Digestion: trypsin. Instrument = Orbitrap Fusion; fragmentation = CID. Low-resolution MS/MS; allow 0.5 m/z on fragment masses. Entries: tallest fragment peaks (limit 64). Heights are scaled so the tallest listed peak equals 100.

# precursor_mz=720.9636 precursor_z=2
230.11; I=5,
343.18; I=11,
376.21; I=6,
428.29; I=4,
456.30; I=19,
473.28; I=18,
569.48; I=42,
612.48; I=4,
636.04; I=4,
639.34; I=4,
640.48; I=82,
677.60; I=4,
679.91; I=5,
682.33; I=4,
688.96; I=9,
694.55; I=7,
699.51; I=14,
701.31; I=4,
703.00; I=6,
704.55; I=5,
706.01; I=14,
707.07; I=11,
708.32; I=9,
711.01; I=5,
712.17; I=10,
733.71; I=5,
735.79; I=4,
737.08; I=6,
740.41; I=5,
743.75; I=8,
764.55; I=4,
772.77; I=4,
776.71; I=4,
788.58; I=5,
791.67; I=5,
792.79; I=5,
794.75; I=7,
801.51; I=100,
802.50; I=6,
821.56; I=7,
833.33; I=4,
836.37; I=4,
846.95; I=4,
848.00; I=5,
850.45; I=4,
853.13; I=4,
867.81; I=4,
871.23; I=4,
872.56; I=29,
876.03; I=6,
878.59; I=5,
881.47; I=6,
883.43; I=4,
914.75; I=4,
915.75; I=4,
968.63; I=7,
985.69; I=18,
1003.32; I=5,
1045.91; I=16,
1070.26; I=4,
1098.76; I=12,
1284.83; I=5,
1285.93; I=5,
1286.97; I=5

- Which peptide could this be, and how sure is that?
  (tmt)-LLLAPGSSPK(tmt)
P(correct): 0.99

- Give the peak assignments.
  343.18 is b1, 376.21 is y1, 456.30 is b2, 473.28 is y2, 569.48 is b3, 612.48 is a4, 640.48 is b4, 704.55 is y5, 712.17 is p-H2O(2+), 794.75 is b6, 801.51 is y6, 802.50 is y6 13C, 872.56 is y7, 881.47 is b7, 985.69 is y8, 1098.76 is y9

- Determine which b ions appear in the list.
  b1, b2, b3, b4, b6 and b7.

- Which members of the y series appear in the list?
  y1, y2, y5, y6, y7, y8 and y9.